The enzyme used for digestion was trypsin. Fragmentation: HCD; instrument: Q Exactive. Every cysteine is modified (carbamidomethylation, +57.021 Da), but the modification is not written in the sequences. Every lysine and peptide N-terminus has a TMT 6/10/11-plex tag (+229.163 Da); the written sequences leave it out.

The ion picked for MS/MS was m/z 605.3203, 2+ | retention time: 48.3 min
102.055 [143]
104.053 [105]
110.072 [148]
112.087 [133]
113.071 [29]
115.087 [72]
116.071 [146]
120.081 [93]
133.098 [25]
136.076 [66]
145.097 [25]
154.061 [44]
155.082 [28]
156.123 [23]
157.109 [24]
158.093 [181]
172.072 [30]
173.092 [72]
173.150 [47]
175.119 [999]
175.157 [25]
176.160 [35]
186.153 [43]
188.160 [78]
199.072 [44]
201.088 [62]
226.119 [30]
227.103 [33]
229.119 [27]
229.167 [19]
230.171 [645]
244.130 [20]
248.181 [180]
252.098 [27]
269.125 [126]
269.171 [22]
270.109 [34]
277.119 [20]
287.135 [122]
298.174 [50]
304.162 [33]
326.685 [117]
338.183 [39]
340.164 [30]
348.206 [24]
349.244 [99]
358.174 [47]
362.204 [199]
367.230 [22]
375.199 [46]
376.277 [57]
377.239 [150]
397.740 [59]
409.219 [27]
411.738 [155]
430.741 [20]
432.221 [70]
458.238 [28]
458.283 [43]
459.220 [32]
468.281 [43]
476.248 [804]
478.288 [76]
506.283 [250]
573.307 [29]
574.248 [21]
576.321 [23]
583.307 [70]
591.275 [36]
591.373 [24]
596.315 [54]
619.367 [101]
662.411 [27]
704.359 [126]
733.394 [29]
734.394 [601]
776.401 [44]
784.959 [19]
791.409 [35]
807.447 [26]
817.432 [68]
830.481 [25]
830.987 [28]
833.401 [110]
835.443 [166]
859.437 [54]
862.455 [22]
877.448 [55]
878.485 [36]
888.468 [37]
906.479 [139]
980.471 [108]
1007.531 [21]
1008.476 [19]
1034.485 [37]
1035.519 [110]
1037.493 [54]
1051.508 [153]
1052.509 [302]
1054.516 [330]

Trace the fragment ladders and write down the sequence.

The precursor has m/z 605.3203 and charge 2+, which gives a neutral mass of 1208.626 Da.

y series, reading in from the C-terminus, initial value water plus a proton (19.018):
y1 175.119: +156.101 = R
y2 304.162: +129.043 = E
y3 375.199: +71.037 = A
y4 476.248: +101.049 = T
y5 591.275: +115.027 = D
y6 704.359: +113.084 = L/I
y7 833.401: +129.042 = E
From the final y ion to the whole peptide (MH+): 376.23 = F with the terminal +229.16

b series read N-terminus first; origin at a proton (1.007):
b1 377.239: +376.232 = F with the terminal +229.16
b2 506.283: +129.044 = E
b3 619.367: +113.084 = L/I
b4 734.394: +115.027 = D
b5 835.443: +101.049 = T
b6 906.479: +71.036 = A
b7 1035.519: +129.040 = E
The last b ion falls 156.10 short of MH+ minus water, which corresponds to R

The matched sequence, FELDTAER, has a theoretical mass of 1208.624 Da. The masses do not tell L from I, so that choice is not read from the ladders.

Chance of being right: 99%
Annotation: 175.119: y1 | 304.162: y2 | 375.199: y3 | 476.248: y4 | 591.275: y5 | 704.359: y6 | 833.401: y7 | 377.239: b1 | 506.283: b2 | 619.367: b3 | 734.394: b4 | 835.443: b5 | 906.479: b6 | 1035.519: b7 | 157.109: y1-H2O | 158.093: y1-NH3 | 287.135: y2-NH3 | 358.174: y3-NH3 | 458.238: y4-H2O | 459.220: y4-NH3 | 574.248: y5-NH3 | 817.432: b5-H2O | 888.468: b6-H2O | 349.244: a1 | 478.288: a2 | 591.373: a3 | 807.447: a5 | 878.485: a6 | 1007.531: a7 | 596.315: precursor-H2O^2 | 145.097: internal TA-CO | 155.082: internal TA-H2O | 173.092: internal TA | 201.088: internal AE | 229.119: internal LD | 102.055: E immonium | 112.087: R-NH3 immonium | 120.081: F immonium | 230.171: cleaved tag